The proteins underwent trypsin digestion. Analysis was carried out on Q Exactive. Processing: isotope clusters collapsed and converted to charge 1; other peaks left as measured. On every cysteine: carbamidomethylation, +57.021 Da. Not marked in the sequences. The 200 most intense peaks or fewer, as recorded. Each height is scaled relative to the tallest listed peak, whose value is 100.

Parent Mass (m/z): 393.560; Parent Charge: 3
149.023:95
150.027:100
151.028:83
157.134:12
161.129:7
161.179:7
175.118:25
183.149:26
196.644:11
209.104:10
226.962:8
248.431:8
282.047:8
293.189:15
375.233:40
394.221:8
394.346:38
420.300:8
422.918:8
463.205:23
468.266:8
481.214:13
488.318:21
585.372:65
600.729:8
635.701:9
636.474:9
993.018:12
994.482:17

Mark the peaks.
585.37 is y5 | 375.23 is y3 | 175.12 is y1 | 463.21 is b5-H2O | 488.32 is y4 | 293.19 is y5 2+ | 481.21 is b5 | 209.10 is b2

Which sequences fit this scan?
  AHNSAIPITVR 99%

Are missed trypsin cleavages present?
Missed cleavages: none.

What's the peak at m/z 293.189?
m/z 293.189 is y5 2+: the last 5 residues (PITVR), charge 2+.

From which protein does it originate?
DNA replication licensing factor mcm-5 (mcm-5, Q21902), residues 625 to 635.

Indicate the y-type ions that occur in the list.
y1, y3, y4 and y5.